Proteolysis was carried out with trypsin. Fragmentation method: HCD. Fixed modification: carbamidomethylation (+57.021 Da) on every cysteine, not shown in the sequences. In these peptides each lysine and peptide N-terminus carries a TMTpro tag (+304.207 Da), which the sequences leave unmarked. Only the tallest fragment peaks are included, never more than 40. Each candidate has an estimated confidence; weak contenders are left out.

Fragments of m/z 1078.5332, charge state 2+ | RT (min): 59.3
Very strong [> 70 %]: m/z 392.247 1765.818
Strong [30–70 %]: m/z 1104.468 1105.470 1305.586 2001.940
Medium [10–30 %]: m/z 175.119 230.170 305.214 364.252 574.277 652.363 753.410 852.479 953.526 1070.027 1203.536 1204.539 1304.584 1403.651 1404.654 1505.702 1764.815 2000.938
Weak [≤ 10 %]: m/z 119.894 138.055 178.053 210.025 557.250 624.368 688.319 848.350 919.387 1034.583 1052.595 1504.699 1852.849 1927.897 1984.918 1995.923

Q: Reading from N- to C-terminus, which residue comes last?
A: The residue is arginine (R).

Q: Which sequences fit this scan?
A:
  SPYTVTVGQACNPAACR, high

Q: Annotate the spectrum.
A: 175.119 is y1; 574.277 is y5; 688.319 is y6; 848.350 is y7; 919.387 is y8; 1104.468 is y10; 1203.536 is y11; 1304.584 is y12; 1403.651 is y13; 1504.699 is y14; 1764.815 is y16; 392.247 is b1; 652.363 is b3; 753.410 is b4; 852.479 is b5; 953.526 is b6; 1052.595 is b7; 557.250 is y5-NH3; 1034.583 is b7-H2O; 364.252 is a1; 624.368 is a3; 1070.027 is p-NH3 2+; 305.214 is cleaved tag; 1105.470 is y10 13C; 1204.539 is y11 13C

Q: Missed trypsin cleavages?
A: No.

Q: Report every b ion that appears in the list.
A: b1, b3, b4, b5, b6 and b7.

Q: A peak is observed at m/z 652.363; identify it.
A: m/z 652.363 represents b3, namely the first 3 residues (SPY), charge 1+.